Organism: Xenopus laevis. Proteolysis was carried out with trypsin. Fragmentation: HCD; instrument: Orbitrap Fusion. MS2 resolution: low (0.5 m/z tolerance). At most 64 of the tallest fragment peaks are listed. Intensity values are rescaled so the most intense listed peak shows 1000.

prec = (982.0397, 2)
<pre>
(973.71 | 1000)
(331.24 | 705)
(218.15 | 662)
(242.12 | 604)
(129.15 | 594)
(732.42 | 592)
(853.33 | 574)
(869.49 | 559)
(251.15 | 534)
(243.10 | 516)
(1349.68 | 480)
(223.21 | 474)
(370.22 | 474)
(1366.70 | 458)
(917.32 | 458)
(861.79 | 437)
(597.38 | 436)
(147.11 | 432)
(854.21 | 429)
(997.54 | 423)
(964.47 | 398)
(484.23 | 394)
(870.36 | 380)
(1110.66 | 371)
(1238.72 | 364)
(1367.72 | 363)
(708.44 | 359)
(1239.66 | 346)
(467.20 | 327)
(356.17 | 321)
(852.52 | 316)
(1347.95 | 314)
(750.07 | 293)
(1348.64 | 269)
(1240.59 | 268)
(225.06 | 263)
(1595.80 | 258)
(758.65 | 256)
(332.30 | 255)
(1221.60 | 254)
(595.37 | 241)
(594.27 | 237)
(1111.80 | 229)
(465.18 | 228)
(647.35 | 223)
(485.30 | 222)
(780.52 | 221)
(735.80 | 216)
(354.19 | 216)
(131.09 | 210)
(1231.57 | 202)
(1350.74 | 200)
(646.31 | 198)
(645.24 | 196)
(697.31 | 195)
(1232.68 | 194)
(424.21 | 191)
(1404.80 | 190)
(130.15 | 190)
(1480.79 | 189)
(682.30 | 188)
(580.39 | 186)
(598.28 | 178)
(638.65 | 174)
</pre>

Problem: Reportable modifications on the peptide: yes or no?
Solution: No, nothing to report.

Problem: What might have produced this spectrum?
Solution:
#1 LQQNLQQIQHSTNVLAK | 0.99

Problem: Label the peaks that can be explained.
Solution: 147.11 y1; 218.15 y2; 331.24 y3; 645.24 y6; 732.42 y7; 869.49 y8; 997.54 y9; 1110.66 y10; 1238.72 y11; 1366.70 y12; 861.79 y15 2+; 242.12 b2; 370.22 b3; 484.23 b4; 597.38 b5; 853.33 b7; 1231.57 b10; 129.15 y1-H2O; 1221.60 y11-NH3; 1348.64 y12-H2O; 225.06 b2-NH3; 467.20 b4-NH3; 580.39 b5-NH3; 708.44 b6-NH3; 697.31 a6; 598.28 b5 13C; 870.36 y8 13C; 1111.80 y10 13C; 1232.68 b10 13C; 1239.66 y11 13C; 1367.72 y12 13C

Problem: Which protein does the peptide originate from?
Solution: t-SNARE coiled-coil homology domain-containing protein (XELAEV_18012492mg, A0A974HY59), residues 51 to 67 (not unique: other genes encoding it, 1).

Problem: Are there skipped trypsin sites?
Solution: No, none.

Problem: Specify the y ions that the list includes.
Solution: y1, y2, y3, y6, y7, y8, y9, y10, y11, y12 and y15.

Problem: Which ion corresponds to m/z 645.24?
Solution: At m/z 645.24: y6, corresponding to the last 6 residues (TNVLAK), charge 1+.